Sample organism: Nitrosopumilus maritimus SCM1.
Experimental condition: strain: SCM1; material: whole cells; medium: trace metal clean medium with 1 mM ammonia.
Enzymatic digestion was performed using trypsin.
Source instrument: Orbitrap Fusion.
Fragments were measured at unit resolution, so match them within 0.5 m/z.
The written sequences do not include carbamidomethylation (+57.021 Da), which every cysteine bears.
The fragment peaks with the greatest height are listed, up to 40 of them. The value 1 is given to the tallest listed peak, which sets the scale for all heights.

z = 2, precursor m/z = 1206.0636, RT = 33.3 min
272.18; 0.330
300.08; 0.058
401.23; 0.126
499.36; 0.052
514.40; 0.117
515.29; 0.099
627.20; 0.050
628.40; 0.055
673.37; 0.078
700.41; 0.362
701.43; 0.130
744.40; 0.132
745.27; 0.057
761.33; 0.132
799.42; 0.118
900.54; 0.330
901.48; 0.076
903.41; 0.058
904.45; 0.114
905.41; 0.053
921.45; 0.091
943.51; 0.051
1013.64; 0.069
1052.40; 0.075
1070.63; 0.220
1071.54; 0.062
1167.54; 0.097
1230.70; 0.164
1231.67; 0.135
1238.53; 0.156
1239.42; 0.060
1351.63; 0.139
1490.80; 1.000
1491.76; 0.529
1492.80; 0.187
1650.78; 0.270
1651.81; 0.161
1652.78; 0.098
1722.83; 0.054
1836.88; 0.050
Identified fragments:
- 1490.80: y13
- 1491.76: y13+i
- 700.41: y6
- 272.18: y2
- 900.54: y8
- 1650.78: y14
- 1070.63: y10
- 1230.70: y11
- 1651.81: y14+i
- 1231.67: y11+i
- 761.33: b7
- 744.40: b7-NH3
- 701.43: y6+i
- 401.23: y3
- 799.42: y7
- 514.40: y4
- 904.45: b8-NH3
- 921.45: b8
- 673.37: b6-NH3
- 901.48: y8+i
- 1013.64: y9
- 1071.54: y10+i
- 903.41: b8-H2O
- 745.27: b7-NH3+i
- 905.41: b8-NH3+i
Best hit: VFSQNNACPYCGLTVGELEPR
Confidence: confident, 99%
Mods: only the fixed ones
Formula: C103H159N29O34S2
Explained intensity: 79%
Bonds covered: 11 of 20
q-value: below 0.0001
Protein: UvrABC system protein A (uvrA, A9A4M2)
Location: 245-265
Protein's organism: Nitrosopumilus maritimus
Neutral mass: 2410.113 Da
Order not shown by the fragments: V1-A7, P9-Y10, G16-E17, P20-R21